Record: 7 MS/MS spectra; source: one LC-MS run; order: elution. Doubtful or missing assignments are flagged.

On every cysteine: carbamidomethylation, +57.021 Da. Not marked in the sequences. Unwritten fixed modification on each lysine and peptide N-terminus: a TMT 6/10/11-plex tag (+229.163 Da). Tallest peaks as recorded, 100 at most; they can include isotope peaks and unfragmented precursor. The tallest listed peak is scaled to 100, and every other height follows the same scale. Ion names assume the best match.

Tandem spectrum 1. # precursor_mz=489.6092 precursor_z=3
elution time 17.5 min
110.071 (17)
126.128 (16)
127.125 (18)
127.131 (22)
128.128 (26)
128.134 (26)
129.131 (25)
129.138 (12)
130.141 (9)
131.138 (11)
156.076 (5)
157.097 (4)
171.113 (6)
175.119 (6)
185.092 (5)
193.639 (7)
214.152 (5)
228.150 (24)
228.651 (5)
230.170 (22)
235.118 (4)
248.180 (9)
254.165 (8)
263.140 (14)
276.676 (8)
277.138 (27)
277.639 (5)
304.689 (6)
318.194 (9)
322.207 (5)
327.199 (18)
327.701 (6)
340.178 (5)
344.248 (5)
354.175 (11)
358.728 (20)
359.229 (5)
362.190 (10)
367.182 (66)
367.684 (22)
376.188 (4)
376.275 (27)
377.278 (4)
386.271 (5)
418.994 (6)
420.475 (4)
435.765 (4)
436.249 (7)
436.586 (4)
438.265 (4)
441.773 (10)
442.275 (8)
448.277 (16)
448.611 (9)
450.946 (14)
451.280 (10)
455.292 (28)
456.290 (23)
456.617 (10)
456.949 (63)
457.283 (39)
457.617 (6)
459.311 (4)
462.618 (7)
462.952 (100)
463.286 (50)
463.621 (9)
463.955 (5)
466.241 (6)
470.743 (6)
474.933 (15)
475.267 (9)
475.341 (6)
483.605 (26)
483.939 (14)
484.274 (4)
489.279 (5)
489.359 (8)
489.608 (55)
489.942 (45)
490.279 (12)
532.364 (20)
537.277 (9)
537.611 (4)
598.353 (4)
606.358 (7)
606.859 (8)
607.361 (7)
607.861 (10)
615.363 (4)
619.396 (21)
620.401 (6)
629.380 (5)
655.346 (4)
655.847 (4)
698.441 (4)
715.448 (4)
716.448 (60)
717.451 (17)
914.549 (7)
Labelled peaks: 376.275 y1 +K, 475.341 y2 +V, 532.364 y3 +G, 619.396 y4 +S, 716.448 y5 +P, 358.728 y5²⁺, 914.549 y7 +PT, 386.271 b1 +R, 193.639 b1²⁺, 277.138 b2²⁺ +S(ph), 376.188 b4²⁺ +PT, 698.441 y5-H2O, 455.292 b2-H3PO4, 228.150 b2-H3PO4²⁺, 276.676 b3-H3PO4²⁺, 327.199 b4-H3PO4²⁺, 367.182 b4-H2O²⁺, 456.949 prec-H3PO4³⁺, 483.605 prec-H2O³⁺, 489.608 prec³⁺, 157.097 int(GV), 185.092 int(PS), 230.170 tag ion, 126.128 reporter, 127.125 reporter, 127.131 reporter, 128.128 reporter, 128.134 reporter, 129.131 reporter, 129.138 reporter, 130.141 reporter, 131.138 reporter, 228.651 b2-H3PO4²⁺+i, 277.639 b2²⁺+i, 327.701 b4-H3PO4²⁺+i, 359.229 y5²⁺+i, 367.684 b4-H2O²⁺+i, 377.278 y1+i, 457.283 prec-H3PO4³⁺+i, 457.617 prec-H3PO4³⁺+2i, 483.939 prec-H2O³⁺+i, 484.274 prec-H2O³⁺+2i, 489.942 prec³⁺+i, 490.279 prec³⁺+2i, 620.401 y4+i, 717.451 y5+i
Suggested sequence: RS(ph)PTPSGVK
Probability correct: 0.99
Other candidates: none found

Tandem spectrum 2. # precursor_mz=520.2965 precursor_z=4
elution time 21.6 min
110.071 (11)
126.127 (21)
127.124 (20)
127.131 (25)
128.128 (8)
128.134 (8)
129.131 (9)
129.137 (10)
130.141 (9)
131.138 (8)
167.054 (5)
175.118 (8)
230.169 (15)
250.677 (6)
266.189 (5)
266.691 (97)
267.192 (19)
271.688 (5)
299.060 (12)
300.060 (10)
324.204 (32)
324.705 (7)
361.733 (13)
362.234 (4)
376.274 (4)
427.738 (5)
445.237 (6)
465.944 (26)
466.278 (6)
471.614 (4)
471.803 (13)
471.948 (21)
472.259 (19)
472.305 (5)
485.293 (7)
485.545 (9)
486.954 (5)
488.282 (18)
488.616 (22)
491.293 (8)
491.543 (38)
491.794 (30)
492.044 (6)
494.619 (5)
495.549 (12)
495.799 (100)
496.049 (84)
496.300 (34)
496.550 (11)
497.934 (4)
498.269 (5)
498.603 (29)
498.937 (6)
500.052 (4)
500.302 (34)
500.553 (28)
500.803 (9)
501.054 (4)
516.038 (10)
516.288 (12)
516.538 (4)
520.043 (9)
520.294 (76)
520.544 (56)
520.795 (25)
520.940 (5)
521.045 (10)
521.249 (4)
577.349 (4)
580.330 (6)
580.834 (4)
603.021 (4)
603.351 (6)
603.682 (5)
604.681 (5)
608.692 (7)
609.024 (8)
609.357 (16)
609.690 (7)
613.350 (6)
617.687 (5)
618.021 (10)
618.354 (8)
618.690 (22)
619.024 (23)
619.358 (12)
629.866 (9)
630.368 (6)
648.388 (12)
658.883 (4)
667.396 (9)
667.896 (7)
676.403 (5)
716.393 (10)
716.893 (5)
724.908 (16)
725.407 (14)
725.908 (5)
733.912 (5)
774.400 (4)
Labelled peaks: 175.118 y1 +R, 266.691 y2²⁺ +K, 324.204 y3²⁺ +D, 580.330 y8²⁺, 629.866 y9²⁺ +V, 271.688 b2²⁺ +RR, 361.733 b4-H3PO4²⁺, 667.396 b10-H3PO4²⁺, 724.908 b11-H3PO4²⁺, 495.799 prec-H3PO4⁴⁺, 516.038 prec-NH3⁴⁺, 520.294 prec⁴⁺, 230.169 tag ion, 126.127 reporter, 127.124 reporter, 127.131 reporter, 128.128 reporter, 128.134 reporter, 129.131 reporter, 129.137 reporter, 130.141 reporter, 131.138 reporter, 267.192 y2²⁺+i, 324.705 y3²⁺+i, 362.234 b4-H3PO4²⁺+i, 496.049 prec-H3PO4⁴⁺+i, 496.300 prec-H3PO4⁴⁺+2i, 496.550 prec-H3PO4⁴⁺+3i, 516.288 prec-NH3⁴⁺+i, 516.538 prec-NH3⁴⁺+2i, 520.544 prec⁴⁺+i, 520.795 prec⁴⁺+2i, 521.045 prec⁴⁺+3i, 580.834 y8²⁺+i, 630.368 y9²⁺+i, 667.896 b10-H3PO4²⁺+i, 725.407 b11-H3PO4²⁺+i, 725.908 b11-H3PO4²⁺+2i
Suggested sequence: RRPT(ph)VGVQLDDKR
Probability correct: 0.99
Other candidates: none found

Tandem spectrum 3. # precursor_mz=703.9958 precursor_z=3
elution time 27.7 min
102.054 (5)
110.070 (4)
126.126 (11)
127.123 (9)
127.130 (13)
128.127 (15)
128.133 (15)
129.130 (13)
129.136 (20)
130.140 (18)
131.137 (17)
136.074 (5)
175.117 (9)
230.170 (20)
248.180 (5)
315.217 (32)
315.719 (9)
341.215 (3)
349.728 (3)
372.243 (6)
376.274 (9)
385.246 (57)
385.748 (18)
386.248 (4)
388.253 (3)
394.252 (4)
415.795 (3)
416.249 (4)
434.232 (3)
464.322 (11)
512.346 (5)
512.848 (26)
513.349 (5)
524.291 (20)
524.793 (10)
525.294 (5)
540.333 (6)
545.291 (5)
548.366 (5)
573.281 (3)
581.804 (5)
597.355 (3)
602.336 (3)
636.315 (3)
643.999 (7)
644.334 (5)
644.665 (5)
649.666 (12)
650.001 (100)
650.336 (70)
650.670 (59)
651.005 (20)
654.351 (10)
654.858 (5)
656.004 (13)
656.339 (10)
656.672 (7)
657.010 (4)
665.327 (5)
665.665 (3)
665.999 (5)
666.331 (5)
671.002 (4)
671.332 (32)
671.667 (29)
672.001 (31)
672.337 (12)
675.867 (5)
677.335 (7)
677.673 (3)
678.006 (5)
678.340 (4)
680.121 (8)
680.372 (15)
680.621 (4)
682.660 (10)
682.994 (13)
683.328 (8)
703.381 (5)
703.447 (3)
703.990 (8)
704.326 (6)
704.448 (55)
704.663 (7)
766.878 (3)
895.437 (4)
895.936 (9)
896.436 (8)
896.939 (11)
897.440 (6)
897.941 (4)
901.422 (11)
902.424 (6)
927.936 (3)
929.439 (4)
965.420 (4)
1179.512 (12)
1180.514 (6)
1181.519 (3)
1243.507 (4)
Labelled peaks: 175.117 y1 +R, 315.217 y3²⁺ +PK, 434.232 y5²⁺ +AS(ph), 573.281 y7²⁺ +YD, 416.249 b1 +W, 545.291 b2 +E, 965.420 b6, 1243.507 b8 +YD, 349.728 y4-H3PO4²⁺, 385.246 y5-H3PO4²⁺, 524.291 y7-H3PO4²⁺, 581.804 y8-H3PO4²⁺, 901.422 b6-CH4SO, 1179.512 b8-CH4SO, 388.253 a1, 671.332 prec-H3PO4³⁺, 682.660 prec-CH4SO³⁺, 703.990 prec³⁺, 102.054 imm E, 136.074 imm Y, 230.170 tag ion, 126.126 reporter, 127.123 reporter, 127.130 reporter, 128.127 reporter, 128.133 reporter, 129.130 reporter, 129.136 reporter, 130.140 reporter, 131.137 reporter, 315.719 y3²⁺+i, 385.748 y5-H3PO4²⁺+i, 386.248 y5-H3PO4²⁺+2i, 524.793 y7-H3PO4²⁺+i, 525.294 y7-H3PO4²⁺+2i, 671.667 prec-H3PO4³⁺+i, 672.001 prec-H3PO4³⁺+2i, 672.337 prec-H3PO4³⁺+3i, 682.994 prec-CH4SO³⁺+i, 683.328 prec-CH4SO³⁺+2i, 704.326 prec³⁺+i, 704.663 prec³⁺+2i, 902.424 b6-CH4SO+i, 1180.514 b8-CH4SO+i, 1181.519 b8-CH4SO+2i
Suggested sequence: WEGM(ox)TDYDAS(ph)PKR
Probability correct: 0.99
Other candidates: none found

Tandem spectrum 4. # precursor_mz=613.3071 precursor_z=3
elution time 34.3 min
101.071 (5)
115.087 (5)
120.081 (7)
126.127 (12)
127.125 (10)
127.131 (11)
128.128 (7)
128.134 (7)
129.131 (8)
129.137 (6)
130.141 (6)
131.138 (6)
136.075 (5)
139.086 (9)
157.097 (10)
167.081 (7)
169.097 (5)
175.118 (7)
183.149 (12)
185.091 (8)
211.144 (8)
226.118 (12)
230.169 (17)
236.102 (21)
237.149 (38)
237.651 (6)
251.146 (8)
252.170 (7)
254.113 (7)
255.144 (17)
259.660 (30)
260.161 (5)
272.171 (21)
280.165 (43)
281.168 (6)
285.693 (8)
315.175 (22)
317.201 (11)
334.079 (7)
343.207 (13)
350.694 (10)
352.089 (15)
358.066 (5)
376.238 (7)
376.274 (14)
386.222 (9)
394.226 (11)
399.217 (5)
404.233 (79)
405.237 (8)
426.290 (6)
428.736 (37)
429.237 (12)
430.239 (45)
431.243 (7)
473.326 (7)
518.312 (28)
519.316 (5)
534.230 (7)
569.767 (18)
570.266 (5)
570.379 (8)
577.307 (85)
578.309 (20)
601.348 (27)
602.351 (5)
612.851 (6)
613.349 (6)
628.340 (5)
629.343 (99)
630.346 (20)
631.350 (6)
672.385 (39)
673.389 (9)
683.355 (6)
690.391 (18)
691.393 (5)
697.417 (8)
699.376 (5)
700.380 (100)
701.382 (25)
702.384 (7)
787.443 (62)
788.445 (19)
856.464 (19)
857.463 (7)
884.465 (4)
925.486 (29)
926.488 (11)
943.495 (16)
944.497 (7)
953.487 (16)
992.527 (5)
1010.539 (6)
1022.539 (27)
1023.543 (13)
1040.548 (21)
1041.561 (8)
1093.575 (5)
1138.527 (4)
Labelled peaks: 175.118 y1 +R, 272.171 y2 +P, 343.207 y3 +A, 430.239 y4 +S, 577.307 y5 +F, 690.391 y6 +L, 787.443 y7 +P, 394.226 y7²⁺, 1138.527 y10 +PSS(ph), 569.767 y10²⁺, 317.201 b1 +S, 404.233 b2 +S, 629.343 b4 +PQ, 700.380 b5 +A, 884.465 b7 +PS, 255.144 y2-NH3, 672.385 y6-H2O, 856.464 y8-H3PO4, 428.736 y8-H3PO4²⁺, 943.495 y9-H3PO4, 1040.548 y10-H3PO4, 386.222 b2-H2O, 683.355 b5-NH3, 953.487 b8-H3PO4, 376.238 a2, 601.348 a4, 157.097 int(SP-CO), 167.081 int(SP-H2O), 169.097 int(AP), 183.149 int(PL-CO), 185.091 int(SP), 211.144 int(PL), 226.118 int(PQ), 334.079 int(PSS(ph)-H2O), 352.089 int(PSS(ph)), 101.071 imm Q, 120.081 imm F, 230.169 tag ion, 126.127 reporter, 127.125 reporter, 127.131 reporter, 128.128 reporter, 128.134 reporter, 129.131 reporter, 129.137 reporter, 130.141 reporter, 131.138 reporter, 405.237 b2+i, 429.237 y8-H3PO4²⁺+i, 431.243 y4+i, 570.266 y10²⁺+i, 578.309 y5+i, 602.351 a4+i, 630.346 b4+i, 631.350 b4+2i, 673.389 y6-H2O+i, 691.393 y6+i, 701.382 b5+i, 702.384 b5+2i, 788.445 y7+i, 857.463 y8-H3PO4+i, 944.497 y9-H3PO4+i
Suggested sequence: SSPQAPSS(ph)PLFSAPR
Probability correct: 0.99
Other candidates: none found

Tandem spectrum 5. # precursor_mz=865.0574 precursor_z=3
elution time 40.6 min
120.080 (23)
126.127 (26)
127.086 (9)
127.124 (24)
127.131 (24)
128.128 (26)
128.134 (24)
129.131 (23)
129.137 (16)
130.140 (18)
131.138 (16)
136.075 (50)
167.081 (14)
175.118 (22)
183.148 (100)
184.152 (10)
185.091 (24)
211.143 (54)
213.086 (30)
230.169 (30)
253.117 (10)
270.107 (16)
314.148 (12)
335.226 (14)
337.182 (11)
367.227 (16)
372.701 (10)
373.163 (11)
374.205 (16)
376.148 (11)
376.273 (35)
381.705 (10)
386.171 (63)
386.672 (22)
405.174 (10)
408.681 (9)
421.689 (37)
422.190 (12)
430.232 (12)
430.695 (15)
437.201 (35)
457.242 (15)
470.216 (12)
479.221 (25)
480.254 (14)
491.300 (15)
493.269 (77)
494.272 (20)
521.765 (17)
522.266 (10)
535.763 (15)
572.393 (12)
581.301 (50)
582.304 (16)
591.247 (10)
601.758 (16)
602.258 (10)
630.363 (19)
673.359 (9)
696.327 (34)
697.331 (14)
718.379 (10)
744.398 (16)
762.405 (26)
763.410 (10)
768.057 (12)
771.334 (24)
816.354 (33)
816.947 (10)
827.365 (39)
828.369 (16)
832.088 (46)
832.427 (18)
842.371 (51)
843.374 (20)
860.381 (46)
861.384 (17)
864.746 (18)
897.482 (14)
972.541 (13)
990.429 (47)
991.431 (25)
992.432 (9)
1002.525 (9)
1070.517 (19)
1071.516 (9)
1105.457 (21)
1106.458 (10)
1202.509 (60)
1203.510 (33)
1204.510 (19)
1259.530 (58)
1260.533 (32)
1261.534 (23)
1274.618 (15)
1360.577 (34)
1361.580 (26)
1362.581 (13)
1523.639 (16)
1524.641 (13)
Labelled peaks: 175.118 y1 +R, 480.254 y4 +SAF, 581.301 y5 +T, 696.327 y6 +D, 827.365 y7 +M, 990.429 y8 +Y, 1105.457 y9 +D, 1202.509 y10 +P, 601.758 y10²⁺, 1259.530 y11 +G, 1360.577 y12 +T, 1523.639 y13 +Y, 367.227 b1 +H, 591.247 b3 +GS(ph), 860.381 b6 +PTA, 430.695 b6²⁺, 479.221 b7²⁺ +P, 1070.517 b8 +I, 535.763 b8²⁺, 493.269 b3-H3PO4, 771.334 b5-H2O, 386.171 b5-H2O²⁺, 762.405 b6-H3PO4, 842.371 b6-H2O, 381.705 b6-H3PO4²⁺, 421.689 b6-H2O²⁺, 430.232 b7-H3PO4²⁺, 470.216 b7-H2O²⁺, 972.541 b8-H3PO4, 183.148 int(PI-CO), 185.091 int(PD-CO), 211.143 int(PI), 213.086 int(PD), 270.107 int(GPD), 374.205 int(PIY), 376.148 int(PDY), 120.080 imm F, 136.075 imm Y, 230.169 tag ion, 126.127 reporter, 127.124 reporter, 127.131 reporter, 128.128 reporter, 128.134 reporter, 129.131 reporter, 129.137 reporter, 130.140 reporter, 131.138 reporter, 184.152 int(PI-CO)+i, 386.672 b5-H2O²⁺+i, 422.190 b6-H2O²⁺+i, 494.272 b3-H3PO4+i, 582.304 y5+i, 602.258 y10²⁺+i, 697.331 y6+i, 763.410 b6-H3PO4+i, 828.369 y7+i, 843.374 b6-H2O+i, 861.384 b6+i, 991.431 y8+i, 992.432 y8+2i, 1071.516 b8+i, 1106.458 y9+i, 1203.510 y10+i, 1204.510 y10+2i, 1260.533 y11+i, 1261.534 y11+2i, 1361.580 y12+i, 1362.581 y12+2i, 1524.641 y13+i
Suggested sequence: HGS(ph)PTAPIYTGPDYMDTSAFR
Probability correct: 0.99
Other candidates: none found

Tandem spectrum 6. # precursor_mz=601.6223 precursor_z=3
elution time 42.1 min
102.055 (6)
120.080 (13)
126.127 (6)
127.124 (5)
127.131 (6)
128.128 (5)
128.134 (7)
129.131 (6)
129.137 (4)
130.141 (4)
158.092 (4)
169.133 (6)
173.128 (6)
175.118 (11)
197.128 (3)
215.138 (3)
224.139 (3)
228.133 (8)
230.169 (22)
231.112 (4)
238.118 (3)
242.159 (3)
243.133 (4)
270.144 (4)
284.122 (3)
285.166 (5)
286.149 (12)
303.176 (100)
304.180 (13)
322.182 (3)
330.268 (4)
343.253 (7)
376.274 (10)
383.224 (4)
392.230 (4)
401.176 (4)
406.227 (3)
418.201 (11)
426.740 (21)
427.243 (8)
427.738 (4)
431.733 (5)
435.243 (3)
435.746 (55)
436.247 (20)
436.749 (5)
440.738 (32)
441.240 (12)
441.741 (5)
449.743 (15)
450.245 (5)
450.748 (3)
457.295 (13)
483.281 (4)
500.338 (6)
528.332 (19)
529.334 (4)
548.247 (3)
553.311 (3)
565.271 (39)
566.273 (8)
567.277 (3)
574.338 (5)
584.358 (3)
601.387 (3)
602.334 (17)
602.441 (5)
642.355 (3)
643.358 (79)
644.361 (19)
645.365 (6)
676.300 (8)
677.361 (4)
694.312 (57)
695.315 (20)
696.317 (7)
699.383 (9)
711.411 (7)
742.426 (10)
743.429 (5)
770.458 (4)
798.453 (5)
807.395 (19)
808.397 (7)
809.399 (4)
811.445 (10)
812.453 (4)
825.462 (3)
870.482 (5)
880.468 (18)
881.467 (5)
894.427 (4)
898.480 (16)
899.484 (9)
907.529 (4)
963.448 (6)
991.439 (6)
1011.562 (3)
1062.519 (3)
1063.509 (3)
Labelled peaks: 175.118 y1 +R, 303.176 y2 +Q, 418.201 y3 +D, 565.271 y4 +F, 694.312 y5 +E, 807.395 y6 +L, 894.427 y7 +S, 343.253 b1 +I, 457.295 b2 +N, 528.332 b3 +A, 643.358 b4 +D, 742.426 b5 +V, 158.092 y1-NH3, 285.166 y2-H2O, 286.149 y2-NH3, 401.176 y3-NH3, 548.247 y4-NH3, 676.300 y5-H2O, 963.448 y8-H3PO4, 1062.519 y9-H3PO4, 811.445 b6-H3PO4, 898.480 b7-H3PO4, 1011.562 b8-H3PO4, 500.338 a3, 215.138 int(LE-CO), 243.133 int(LE), 102.055 imm E, 120.080 imm F, 230.169 tag ion, 126.127 reporter, 127.124 reporter, 127.131 reporter, 128.128 reporter, 128.134 reporter, 129.131 reporter, 129.137 reporter, 130.141 reporter, 304.180 y2+i, 529.334 b3+i, 566.273 y4+i, 567.277 y4+2i, 644.361 b4+i, 645.365 b4+2i, 695.315 y5+i, 696.317 y5+2i, 743.429 b5+i, 808.397 y6+i, 809.399 y6+2i, 812.453 b6-H3PO4+i, 899.484 b7-H3PO4+i
Suggested sequence: INADVS(ph)SLEFDQR
Probability correct: 0.98
Other candidates: none found

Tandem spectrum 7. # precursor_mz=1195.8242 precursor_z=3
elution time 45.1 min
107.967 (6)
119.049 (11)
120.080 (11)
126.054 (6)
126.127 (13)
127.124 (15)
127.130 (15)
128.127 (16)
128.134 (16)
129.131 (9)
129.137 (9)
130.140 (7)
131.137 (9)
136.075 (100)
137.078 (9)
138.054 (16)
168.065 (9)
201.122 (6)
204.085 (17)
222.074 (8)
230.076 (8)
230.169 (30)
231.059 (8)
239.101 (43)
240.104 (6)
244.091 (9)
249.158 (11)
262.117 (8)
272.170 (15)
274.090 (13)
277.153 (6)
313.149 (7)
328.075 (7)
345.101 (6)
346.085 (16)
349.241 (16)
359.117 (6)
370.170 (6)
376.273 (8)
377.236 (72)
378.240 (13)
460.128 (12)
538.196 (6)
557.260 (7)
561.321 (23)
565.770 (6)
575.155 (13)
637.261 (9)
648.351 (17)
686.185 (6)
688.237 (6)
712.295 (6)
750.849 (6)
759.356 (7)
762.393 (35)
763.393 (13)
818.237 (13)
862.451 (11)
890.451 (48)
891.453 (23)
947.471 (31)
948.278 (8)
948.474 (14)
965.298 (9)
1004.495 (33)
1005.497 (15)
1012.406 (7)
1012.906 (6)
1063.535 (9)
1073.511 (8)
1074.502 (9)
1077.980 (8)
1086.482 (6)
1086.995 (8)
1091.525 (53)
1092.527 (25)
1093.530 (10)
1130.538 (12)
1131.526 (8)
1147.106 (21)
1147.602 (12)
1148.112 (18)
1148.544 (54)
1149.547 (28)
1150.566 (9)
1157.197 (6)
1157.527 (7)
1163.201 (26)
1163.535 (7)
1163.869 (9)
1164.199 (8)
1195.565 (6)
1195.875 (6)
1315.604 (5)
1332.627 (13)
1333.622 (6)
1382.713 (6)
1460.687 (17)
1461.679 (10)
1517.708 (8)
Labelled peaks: 239.101 y2 +YG, 377.236 b1 +F, 561.321 b3 +PS, 648.351 b4 +S, 762.393 b5 +N, 890.451 b6 +Q, 947.471 b7 +G, 1004.495 b8 +G, 1091.525 b9 +S, 1148.544 b10 +G, 1332.627 b12 +PS, 1460.687 b13 +Q, 1517.708 b14 +G, 1073.511 b9-H2O, 1074.502 b9-NH3, 1130.538 b10-H2O, 1131.526 b10-NH3, 1315.604 b12-NH3, 349.241 a1, 862.451 a6, 1063.535 a9, 230.076 int(DN), 231.059 int(DD), 244.091 int(NE), 249.158 int(LY-CO), 262.117 int(FN), 277.153 int(LY), 313.149 int(PSQ), 345.101 int(DND), 346.085 int(DDD), 359.117 int(NED), 370.170 int(GPSQ), 460.128 int(DNDD), 120.080 imm F, 136.075 imm Y, 230.169 tag ion, 126.127 reporter, 127.124 reporter, 127.130 reporter, 128.127 reporter, 128.134 reporter, 129.131 reporter, 129.137 reporter, 130.140 reporter, 131.137 reporter, 137.078 imm Y+i, 240.104 y2+i, 378.240 b1+i, 763.393 b5+i, 891.453 b6+i, 948.474 b7+i, 1005.497 b8+i, 1092.527 b9+i, 1093.530 b9+2i, 1149.547 b10+i, 1333.622 b12+i, 1461.679 b13+i
Suggested sequence: FPSSNQGGSGPSQGSS(ph)GGGGGNVFNEDNDDDLYG
Probability correct: 0.55
Other candidates: FPSSNQGGSGPSQGS(ph)SGGGGGNVFNEDNDDDLYG - 0.35

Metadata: The sample was sourced from Danio rerio. Liver lysis in 8 M urea, trypsin digestion, TMT labelling and pooling, high-pH reverse-phase fractionation into 6 fractions, IMAC phosphopeptide enrichment; nanoLC (EASY-nLC 1000) Q Exactive Plus DDA, HCD. Experimental condition: material: liver; extract: IMAC phosphopeptide enrichment; tmt mix: wild type and elovl6 knockout livers. Cleavage enzyme: trypsin. Fragmentation by HCD; spectra measured on Q Exactive Plus.